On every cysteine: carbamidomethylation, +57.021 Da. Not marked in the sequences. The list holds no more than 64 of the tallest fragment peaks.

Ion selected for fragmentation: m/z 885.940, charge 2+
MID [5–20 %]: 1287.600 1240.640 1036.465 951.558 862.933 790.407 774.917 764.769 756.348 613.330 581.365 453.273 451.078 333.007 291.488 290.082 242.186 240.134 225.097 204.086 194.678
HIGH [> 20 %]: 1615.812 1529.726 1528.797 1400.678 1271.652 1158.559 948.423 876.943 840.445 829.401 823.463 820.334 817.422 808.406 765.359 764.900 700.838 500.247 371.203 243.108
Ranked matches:
* LKECCEKPLLEKSH 0.99
Modified residues: only the fixed ones
Elemental formula: C75H127N21O24S2
Calculated mass: 1769.8804 Da
Intensity explained: 84%
Protein match: Albumin (ALB, P02768)
Residues: 299-312
Fragment assignments: 876.943 is parent-H2O++, 1400.678 is b11+, 765.359 is y12++, 243.108 is y2+, 948.423 is b7+, 823.463 is y7+, 1528.797 is b12+, 808.406 is b13++, 1271.652 is b10+, 1529.726 is y12+, 1615.812 is b13+, 371.203 is y3+, 700.838 is b11++, 829.401 is y13++, 500.247 is y4+, 1158.559 is b9+, 764.900 is b12++, 820.334 is b6+, 756.348 is y12-H2O++, 951.558 is y8+, 242.186 is b2+, 1240.640 is y10+, 225.097 is y2-H2O+, 613.330 is y5+, 453.273 is internal PLLE, 581.365 is internal PLLEK, 290.082 is internal EC

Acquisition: Organism: Homo sapiens. Microvesicles isolated from pooled cerebrospinal fluid; proteins separated by SDS-PAGE, gel lanes cut into bands and digested; LC-MS/MS on Q Exactive instruments. Experimental condition: material: cerebrospinal fluid microvesicles. The data were collected using HCD fragmentation.